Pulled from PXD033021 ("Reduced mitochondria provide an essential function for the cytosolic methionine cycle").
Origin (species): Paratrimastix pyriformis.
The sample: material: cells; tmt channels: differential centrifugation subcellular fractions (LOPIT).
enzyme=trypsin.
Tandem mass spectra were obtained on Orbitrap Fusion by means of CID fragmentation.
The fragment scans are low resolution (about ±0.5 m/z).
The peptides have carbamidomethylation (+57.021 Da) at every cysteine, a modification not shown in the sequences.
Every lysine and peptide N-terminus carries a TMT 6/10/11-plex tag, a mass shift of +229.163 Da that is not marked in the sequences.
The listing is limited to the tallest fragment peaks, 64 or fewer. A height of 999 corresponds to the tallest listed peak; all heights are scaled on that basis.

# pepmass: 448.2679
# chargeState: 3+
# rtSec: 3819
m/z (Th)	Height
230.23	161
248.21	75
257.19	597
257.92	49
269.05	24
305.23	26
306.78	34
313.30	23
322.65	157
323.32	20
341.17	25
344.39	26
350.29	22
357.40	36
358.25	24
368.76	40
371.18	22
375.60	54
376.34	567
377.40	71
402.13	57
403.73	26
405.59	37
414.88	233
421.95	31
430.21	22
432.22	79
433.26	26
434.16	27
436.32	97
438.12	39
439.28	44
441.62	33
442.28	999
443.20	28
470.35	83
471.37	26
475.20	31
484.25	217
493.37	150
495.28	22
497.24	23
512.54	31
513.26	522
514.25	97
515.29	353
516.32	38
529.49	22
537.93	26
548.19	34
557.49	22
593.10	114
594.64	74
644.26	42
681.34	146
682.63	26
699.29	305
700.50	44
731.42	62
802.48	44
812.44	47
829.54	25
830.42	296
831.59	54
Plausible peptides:
- ATLPSMHK, very strong
Formula: C54[13C]8H105N13[15N]2O15S | Calculated mass: 1341.7844 Da | Mass error: -1.9 ppm | Explained intensity: 71% | Backbone bonds with an ion: 6 of 7 | From protein: Membrane-associated protein (PAPYR_1043, A0ABQ8UVC9) | Position in protein: 251-258 | Protein's organism: Paratrimastix pyriformis | Precursor neutral mass: 1341.782 Da | Order taken from the database: A1-T2
Peak identities: y2^2 257.19; y3^2 322.65; y1 376.34; y1 13C 377.40; b2 402.13; y5^2 414.88; precursor-H2O^3 442.28; b7^2 484.25; y2 513.26; y2 13C 514.25; b3 515.29; b3 13C 516.32; y3 644.26; b5-H2O 681.34; b5 699.29; y4 731.42; b6 830.42; b6 13C 831.59